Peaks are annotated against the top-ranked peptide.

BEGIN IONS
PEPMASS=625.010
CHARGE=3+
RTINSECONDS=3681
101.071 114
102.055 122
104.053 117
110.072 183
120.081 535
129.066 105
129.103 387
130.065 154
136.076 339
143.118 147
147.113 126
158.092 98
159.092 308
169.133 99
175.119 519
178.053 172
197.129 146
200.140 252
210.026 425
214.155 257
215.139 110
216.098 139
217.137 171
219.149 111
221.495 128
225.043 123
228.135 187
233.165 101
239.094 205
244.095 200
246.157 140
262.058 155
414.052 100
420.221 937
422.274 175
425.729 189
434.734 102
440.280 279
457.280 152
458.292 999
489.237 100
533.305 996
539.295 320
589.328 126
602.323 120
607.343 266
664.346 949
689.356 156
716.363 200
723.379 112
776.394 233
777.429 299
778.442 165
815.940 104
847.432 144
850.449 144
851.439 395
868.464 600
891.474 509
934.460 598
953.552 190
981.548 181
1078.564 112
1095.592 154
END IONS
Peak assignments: 175.119 = y1; 420.221 = y4; 533.305 = y5; 664.346 = y6; 777.429 = y7; 891.474 = y8; 815.940 = y16++; 868.464 = b9; 434.734 = b9++; 981.548 = b10; 1095.592 = b11; 158.092 = y1-NH3; 723.379 = b7-NH3; 850.449 = b9-H2O; 851.439 = b9-NH3; 425.729 = b9-H2O++; 1078.564 = b11-NH3; 539.295 = b11-H2O++; 101.071 = a1; 214.155 = a2; 953.552 = a10; 129.066 = int. AG; 200.140 = int. IN-CO; 228.135 = int. IN; 104.053 = immonium M
Top candidate: QISRPSAAGINLMIGSTR selected as M+1 - 90%
Calculated mass: 1871.0047 Da
Explained intensity: 48%
Backbone bonds with an ion: 8 of 17
Source protein: ATP-dependent RNA helicase A (DHX9, Q08211)
Measured neutral mass: 1872.008 Da (M+1 peak)

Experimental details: Sample organism: Homo sapiens. Sample conditions: material: colon tissue; method: LC-MS/MS, Q Exactive HF. Cleaved with trypsin. Fragmentation was done with HCD.